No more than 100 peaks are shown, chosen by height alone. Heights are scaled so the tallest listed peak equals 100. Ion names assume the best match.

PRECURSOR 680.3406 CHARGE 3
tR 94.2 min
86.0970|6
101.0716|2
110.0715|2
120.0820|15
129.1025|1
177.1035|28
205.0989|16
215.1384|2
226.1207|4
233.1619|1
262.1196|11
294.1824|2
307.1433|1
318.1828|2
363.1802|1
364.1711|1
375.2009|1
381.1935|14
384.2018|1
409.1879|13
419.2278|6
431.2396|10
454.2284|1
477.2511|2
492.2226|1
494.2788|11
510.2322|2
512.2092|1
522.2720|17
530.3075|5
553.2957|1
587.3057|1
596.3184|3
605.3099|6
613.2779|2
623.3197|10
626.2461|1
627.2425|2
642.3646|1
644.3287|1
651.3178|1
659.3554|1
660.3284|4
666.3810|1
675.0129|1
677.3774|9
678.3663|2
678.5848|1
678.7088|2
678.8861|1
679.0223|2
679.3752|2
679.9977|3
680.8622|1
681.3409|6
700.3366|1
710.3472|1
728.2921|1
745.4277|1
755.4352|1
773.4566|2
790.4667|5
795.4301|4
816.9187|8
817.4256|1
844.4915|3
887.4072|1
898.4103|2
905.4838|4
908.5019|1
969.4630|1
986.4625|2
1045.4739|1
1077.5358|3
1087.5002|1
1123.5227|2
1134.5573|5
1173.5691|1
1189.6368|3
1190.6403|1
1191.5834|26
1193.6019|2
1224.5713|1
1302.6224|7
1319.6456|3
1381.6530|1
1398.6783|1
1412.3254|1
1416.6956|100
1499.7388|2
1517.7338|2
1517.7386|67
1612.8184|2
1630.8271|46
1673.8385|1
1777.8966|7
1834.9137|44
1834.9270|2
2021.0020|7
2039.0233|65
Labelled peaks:
y13 1416.6956
y14 1517.7386
y15 1630.8271
y17 1834.9137
a2 177.1035
y11 1191.5834
b5 522.2720
b2 205.0989
Imm-F 120.0820
a4 381.1935
b4 409.1879
a5 494.2788
b3 262.1196
b6 623.3197
y3 431.2396
y5 677.3774
y12-NH3 1302.6224
y16 1777.8966
b6-H2O 605.3099
Imm-L/I 86.0970
internal GFIT 419.2278
y10 1134.5573
y4 530.3075
y6 790.4667
y7 905.4838
internal PQ 226.1207
y12(2+) 660.3284
y9 1077.5358
y12 1319.6456
y15-H2O 1612.8184
y2 294.1824
internal GFI 318.1828
internal IT 215.1384
y14-H2O 1499.7388
Imm-H 110.0715
Imm-Q 101.0716
y13-NH3(2+) 700.3366
internal PQGGGD 512.2092
y12-H2O(2+) 651.3178
internal FVH 384.2018
y13-H2O 1398.6783
y11-H2O 1173.5691
y1-H2O 129.1025
Shortlist: {"GFGFITPQGGGDDLFVHFK": "almost certain"}
Modified residues: none; Chemical formula: C97H135N23O26; Explained intensity: 76%; Cleavages seen: 15 of 18; Measured neutral mass: 2038.000 Da; Order not fixed by the main ion series: G1-F2, G11-D12, F18-K19

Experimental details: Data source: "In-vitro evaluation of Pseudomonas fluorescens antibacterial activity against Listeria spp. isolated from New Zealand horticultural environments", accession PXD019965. Sample species: Pseudomonas fluorescens. The sample: material: cells; medium: BHI broth; time: 24 h growth; extract: whole-cell lysate, tryptic digest. Protease: trypsin. Data were collected on TripleTOF 6600.